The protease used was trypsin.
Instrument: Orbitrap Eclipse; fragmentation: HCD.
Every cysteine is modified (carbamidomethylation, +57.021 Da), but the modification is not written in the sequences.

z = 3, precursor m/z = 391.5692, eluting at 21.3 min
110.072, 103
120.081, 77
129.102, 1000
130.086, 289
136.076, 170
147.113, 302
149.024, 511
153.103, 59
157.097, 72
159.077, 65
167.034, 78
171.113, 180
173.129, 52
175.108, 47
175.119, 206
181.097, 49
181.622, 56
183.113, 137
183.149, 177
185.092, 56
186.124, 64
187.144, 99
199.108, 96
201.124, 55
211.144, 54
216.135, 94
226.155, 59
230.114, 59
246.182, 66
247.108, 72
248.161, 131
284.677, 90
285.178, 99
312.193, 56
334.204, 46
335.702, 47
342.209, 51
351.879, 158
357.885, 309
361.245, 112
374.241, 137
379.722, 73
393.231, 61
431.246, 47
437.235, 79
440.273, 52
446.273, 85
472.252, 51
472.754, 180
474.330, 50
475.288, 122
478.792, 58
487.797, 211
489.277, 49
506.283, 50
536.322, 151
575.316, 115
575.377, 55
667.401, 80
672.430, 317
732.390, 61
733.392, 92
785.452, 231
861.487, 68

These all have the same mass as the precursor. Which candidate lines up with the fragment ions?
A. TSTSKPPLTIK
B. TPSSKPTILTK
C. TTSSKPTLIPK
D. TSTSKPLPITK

TPSSKPTILTK, candidate B. The matched b and y ions number 4 for A, 9 for B, 2 for C and 4 for D.

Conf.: 99%
Peaks accounted for:
147.113	y(1)
248.161	y(2)
361.245	y(3)
474.330	y(4)
575.377	y(5)
672.430	y(6)
487.797	y(9)(2+)
536.322	y(10)(2+)
357.885	y(10)(3+)
199.108	b(2)
129.102	y(1)-18
130.086	y(1)-17
478.792	y(9)-18(2+)
181.097	b(2)-18
171.113	a(2)
Probably mixed in: TPIKDAATGAVK (3+, m/z 391.23): y(2) 246.182, b(3) 312.193, y(4) 374.241, y(5) 475.288, y(8) 732.390